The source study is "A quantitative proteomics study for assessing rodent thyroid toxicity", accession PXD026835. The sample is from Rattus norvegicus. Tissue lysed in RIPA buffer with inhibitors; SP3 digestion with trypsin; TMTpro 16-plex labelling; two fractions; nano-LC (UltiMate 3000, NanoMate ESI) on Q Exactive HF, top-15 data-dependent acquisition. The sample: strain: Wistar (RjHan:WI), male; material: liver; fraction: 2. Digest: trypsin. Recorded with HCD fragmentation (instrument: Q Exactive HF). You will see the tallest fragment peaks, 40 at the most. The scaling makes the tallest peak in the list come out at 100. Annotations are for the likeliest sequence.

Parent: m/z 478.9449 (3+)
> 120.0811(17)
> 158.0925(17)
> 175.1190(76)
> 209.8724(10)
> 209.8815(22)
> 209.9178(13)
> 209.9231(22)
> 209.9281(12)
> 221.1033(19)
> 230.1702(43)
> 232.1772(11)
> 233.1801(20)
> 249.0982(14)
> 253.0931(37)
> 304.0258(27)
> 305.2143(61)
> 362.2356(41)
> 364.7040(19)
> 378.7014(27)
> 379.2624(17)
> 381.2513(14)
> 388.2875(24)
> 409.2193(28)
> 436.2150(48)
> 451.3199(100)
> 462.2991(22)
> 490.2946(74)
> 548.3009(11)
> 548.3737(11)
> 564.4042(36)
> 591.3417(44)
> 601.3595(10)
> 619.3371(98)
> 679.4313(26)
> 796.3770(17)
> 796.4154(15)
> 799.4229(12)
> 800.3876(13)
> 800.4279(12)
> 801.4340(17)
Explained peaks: 451.3199: y1; 564.4042: y2; 679.4313: y3; 362.2356: b1; 490.2946: b2; 619.3371: b3; 378.7014: b4++; 436.2150: b5++; 462.2991: a2; 591.3417: a3; 253.0931: int HD; 305.2143: tag ion
Candidate sequences:
  [+304.2071]-GQEHDIK[+304.2071] (0.99)
PTMs: a TMTpro tag on the N-terminus and a TMTpro tag on K7 | Elemental formula: C50[13C]14H105N13[15N]4O19 | Theoretical neutral mass: 1433.8124 Da | Precursor mass error: +0.3 ppm | Bond coverage: 6 of 6 | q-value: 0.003 | Source protein: Carbamoyl-phosphate synthase [ammonia], mitochondrial (Cps1, P07756) | Organism: Rattus norvegicus | Neutral mass: 1433.813 Da | Residues the ladder does not order: none